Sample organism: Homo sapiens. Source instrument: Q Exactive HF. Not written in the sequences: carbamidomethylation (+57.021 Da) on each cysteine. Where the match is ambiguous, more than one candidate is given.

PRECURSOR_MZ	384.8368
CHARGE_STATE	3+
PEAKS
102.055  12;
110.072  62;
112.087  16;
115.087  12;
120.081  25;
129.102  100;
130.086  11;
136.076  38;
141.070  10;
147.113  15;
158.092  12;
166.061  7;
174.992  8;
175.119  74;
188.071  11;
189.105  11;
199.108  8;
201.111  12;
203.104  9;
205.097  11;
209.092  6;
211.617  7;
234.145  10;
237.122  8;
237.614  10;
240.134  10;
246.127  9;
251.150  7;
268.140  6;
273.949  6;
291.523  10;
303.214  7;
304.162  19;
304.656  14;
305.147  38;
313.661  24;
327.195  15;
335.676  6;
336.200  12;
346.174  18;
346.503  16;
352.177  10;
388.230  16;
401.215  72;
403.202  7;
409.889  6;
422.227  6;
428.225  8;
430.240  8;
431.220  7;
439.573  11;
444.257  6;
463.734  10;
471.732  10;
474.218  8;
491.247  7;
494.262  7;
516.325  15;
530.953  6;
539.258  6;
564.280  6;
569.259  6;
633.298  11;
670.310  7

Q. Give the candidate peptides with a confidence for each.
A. QRHS(+79.97)YPER
Posterior probability: 0.98
Close rivals: none close

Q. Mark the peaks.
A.
* 175.119 = y_1
* 401.215 = y_3
* 110.072 = H immonium
* 136.076 = Y immonium
* 304.162 = y_2
* 112.087 = R-NH3 immonium
* 158.092 = y_1-NH3
* 201.111 = y_3++
* 102.055 = E immonium
* 633.298 = y_5-H3PO4
* 463.734 = y_7-H3PO4++
* 352.177 = prec-H3PO4+++
* 246.127 = b_4-H3PO4++
* 203.104 = b_3-NH3++
* 491.247 = b_4-H3PO4
* 211.617 = b_3++
* 564.280 = y_4
* 268.140 = b_2-NH3
* 422.227 = b_3